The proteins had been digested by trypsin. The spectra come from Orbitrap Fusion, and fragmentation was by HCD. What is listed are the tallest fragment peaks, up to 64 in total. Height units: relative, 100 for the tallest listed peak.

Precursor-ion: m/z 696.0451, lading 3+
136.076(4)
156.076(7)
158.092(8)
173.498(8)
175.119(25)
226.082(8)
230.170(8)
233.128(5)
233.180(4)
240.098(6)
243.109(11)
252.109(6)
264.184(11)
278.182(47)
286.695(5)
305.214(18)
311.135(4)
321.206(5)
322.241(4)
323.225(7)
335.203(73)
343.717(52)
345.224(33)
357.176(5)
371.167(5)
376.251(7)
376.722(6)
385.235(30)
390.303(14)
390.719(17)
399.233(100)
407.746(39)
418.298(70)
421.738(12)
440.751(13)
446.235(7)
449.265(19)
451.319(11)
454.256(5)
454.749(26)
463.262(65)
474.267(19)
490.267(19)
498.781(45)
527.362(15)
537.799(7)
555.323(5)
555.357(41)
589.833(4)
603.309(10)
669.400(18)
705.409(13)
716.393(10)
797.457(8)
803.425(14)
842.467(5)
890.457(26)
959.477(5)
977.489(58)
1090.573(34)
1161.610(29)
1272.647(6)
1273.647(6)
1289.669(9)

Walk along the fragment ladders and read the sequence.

Precursor m/z = 696.0451, charge = 3+, neutral mass = 2085.113 Da.

For the y series, read from the C-terminus and start from water plus a proton (19.018):
y1 175.119: +156.101 = R
y3 345.224: +170.105 = maybe A + V, or G + L/I; order not shown
y4 474.267: +129.043 = E
y5 603.309: +129.042 = E
y6 716.393: +113.084 = L/I
y7 803.425: +87.032 = S
y8 890.457: +87.032 = S
y9 977.489: +87.032 = S
y10 1090.573: +113.084 = L/I
y11 1161.610: +71.037 = A
y12 1289.669: +128.059 = Q
MH+ exceeds the last y ion by 796.45, corresponding to a gap that this step does not resolve

In the b series, reading runs from the N-terminus and begins at a proton (1.007):
b1 418.298: +417.291 = L/I with the terminal +304.21
b2 555.357: +137.059 = H
b3 669.400: +114.043 = N
b4 797.457: +128.057 = Q

Sequence with mass gaps: [+304.2071]-LHNQQALSSSLEE(170.105 Da)R. Mass does not tell L from I, so L stands for either.

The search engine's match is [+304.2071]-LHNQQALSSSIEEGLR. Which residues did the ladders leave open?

170.105: GL, 170.106 by calculation
The peptide's calculated mass is 2085.114 Da.

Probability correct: 99%
Fragment matches:
y1: 175.119
y3: 345.224
y4: 474.267
y5: 603.309
y6: 716.393
y7: 803.425
y8: 890.457
y9: 977.489
y10: 1090.573
y11: 1161.610
y12: 1289.669
b1: 418.298
b2: 555.357
b2++: 278.182
b3: 669.400
b3++: 335.203
b4: 797.457
b4++: 399.233
b5++: 463.262
b6++: 498.781
b7++: 555.323
y1-NH3: 158.092
y9-H2O: 959.477
y12-NH3: 1272.647
b4-NH3++: 390.719
b5-H2O++: 454.256
b5-NH3++: 454.749
b6-NH3++: 490.267
b8-H2O++: 589.833
a1: 390.303
a2: 527.362
NQ internal: 243.109
HN internal: 252.109
NQQ internal: 371.167
intact tag: 305.214
y12-NH3 iso1: 1273.647